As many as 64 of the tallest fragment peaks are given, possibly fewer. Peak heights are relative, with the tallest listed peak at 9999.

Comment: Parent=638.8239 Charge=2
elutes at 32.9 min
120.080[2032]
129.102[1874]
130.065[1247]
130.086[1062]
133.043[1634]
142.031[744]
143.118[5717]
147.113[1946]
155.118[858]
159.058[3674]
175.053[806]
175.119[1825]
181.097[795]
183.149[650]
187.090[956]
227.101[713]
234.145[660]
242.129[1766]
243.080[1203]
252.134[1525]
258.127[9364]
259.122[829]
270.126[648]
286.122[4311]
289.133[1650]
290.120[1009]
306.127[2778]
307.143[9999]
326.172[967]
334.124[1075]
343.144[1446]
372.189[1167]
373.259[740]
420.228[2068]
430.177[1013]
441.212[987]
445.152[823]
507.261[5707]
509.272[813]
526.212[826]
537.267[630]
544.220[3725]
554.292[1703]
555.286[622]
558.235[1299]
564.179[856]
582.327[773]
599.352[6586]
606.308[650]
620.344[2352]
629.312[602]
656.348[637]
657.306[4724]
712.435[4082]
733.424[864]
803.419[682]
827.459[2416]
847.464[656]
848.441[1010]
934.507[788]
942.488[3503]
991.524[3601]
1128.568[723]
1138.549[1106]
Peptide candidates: {"[Delta:H(2)C(2)]-VC[Carbamidomethyl]GSNLLSIC[Carbamidomethyl]K": "90%"}
PTMs: an acetaldehyde adduct on the N-terminus, carbamidomethylation on C2 and carbamidomethylation on C10; Intensity explained: 50%; Bonds covered: 9 of 10; From protein: Myelin proteolipid protein (Plp1, P60202); Protein's organism: Mus musculus; Observed mass: 1275.633 Da; Residues whose order the peaks leave open: V1-C2
Peak assignments:
| m/z | ion |
|---|---|
| 147.113 | y1+ |
| 307.143 | y2+ |
| 420.228 | y3+ |
| 507.261 | y4+ |
| 620.344 | y5+ |
| 733.424 | y6+ |
| 847.464 | y7+ |
| 934.507 | y8+ |
| 991.524 | y9+ |
| 286.122 | b2+ |
| 343.144 | b3+ |
| 430.177 | b4+ |
| 544.220 | b5+ |
| 657.306 | b6+ |
| 129.102 | y1-H2O+ |
| 130.086 | y1-NH3+ |
| 289.133 | y2-H2O+ |
| 290.120 | y2-NH3+ |
| 526.212 | b5-H2O+ |
| 258.127 | a2+ |
| 629.312 | a6+ |
| 372.189 | int. GSNL |
| 133.043 | immonium C(cam) |

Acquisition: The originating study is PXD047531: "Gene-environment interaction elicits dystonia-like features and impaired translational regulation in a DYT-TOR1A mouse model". Organism: Mus musculus. The study tests whether a peripheral nerve crush injury triggers dystonia-like movement in mice carrying the DYT-TOR1A knock-in mutation, compared with wild-type mice. Cortex, striatum and cerebellum from injured and naive animals were profiled by proteomics as part of a multi-omic analysis. Sample conditions: material: cerebral cortex; treatment: naive (no nerve injury); fraction: 5. The proteins underwent trypsin digestion. MS2 spectra: HCD, acquired on Orbitrap Fusion.